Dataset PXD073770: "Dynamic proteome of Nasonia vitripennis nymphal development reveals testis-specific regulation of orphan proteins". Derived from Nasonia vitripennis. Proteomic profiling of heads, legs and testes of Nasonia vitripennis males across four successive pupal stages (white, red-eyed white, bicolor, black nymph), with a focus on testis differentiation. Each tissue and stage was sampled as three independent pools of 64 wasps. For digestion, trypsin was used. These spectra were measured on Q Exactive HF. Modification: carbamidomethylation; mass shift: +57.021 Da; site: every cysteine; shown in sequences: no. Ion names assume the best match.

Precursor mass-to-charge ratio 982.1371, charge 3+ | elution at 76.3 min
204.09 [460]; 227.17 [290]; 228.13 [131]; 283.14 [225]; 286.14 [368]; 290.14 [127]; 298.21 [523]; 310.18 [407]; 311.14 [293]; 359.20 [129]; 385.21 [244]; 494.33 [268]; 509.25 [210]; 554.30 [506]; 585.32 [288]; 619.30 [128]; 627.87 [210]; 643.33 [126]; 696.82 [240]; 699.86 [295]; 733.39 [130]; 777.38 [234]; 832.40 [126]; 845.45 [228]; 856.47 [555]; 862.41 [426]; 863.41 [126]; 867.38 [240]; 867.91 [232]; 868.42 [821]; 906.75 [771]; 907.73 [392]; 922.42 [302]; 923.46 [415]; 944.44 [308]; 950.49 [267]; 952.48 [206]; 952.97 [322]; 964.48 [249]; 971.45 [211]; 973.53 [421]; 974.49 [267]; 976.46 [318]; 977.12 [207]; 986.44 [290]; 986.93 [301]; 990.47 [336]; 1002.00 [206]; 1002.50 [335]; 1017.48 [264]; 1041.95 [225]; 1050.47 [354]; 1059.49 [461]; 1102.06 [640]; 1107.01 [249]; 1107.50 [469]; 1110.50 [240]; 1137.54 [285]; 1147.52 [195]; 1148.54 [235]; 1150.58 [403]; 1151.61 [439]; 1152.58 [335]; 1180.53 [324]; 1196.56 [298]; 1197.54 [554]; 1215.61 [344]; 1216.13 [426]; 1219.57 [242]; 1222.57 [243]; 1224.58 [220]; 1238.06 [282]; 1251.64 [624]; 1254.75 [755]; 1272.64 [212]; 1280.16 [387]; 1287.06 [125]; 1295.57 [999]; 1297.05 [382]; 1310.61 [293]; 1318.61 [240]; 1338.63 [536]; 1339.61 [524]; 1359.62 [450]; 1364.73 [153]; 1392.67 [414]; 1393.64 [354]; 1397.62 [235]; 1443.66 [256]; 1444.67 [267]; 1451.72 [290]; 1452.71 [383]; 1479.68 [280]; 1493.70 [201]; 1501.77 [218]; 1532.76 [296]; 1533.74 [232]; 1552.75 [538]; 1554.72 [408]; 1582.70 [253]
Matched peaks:
| m/z | ion |
|---|---|
| 227.17 | b2 |
| 310.18 | y2 |
| 509.25 | y7++ |
| 554.30 | y4 |
| 585.32 | b5 |
| 643.33 | b11-NH3++ |
| 696.82 | y10++ |
| 906.75 | y21+++ |
| 922.42 | y14++ |
| 944.44 | y22+++ |
| 973.53 | b8 |
| 976.46 | prec-NH3+++ |
| 986.44 | y15++ |
| 1041.95 | y16-NH3++ |
| 1050.47 | y16++ |
| 1107.01 | y17++ |
| 1180.53 | y18++ |
| 1238.06 | y19++ |
| 1287.06 | y20-NH3++ |
| 1295.57 | y9 |
| 1359.62 | y21++ |
| 1392.67 | y10 |
| 1479.68 | y11 |
| 1552.75 | b13 |
Interpretation: LLKDDFLQQNSYSPYDRFCPFYK
Probability correct: 99%
Modifications: only the fixed ones | Calculated monoisotopic mass: 2943.3902 Da | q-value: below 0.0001 | Taxon: Nasonia vitripennis | Measured neutral mass: 2943.389 Da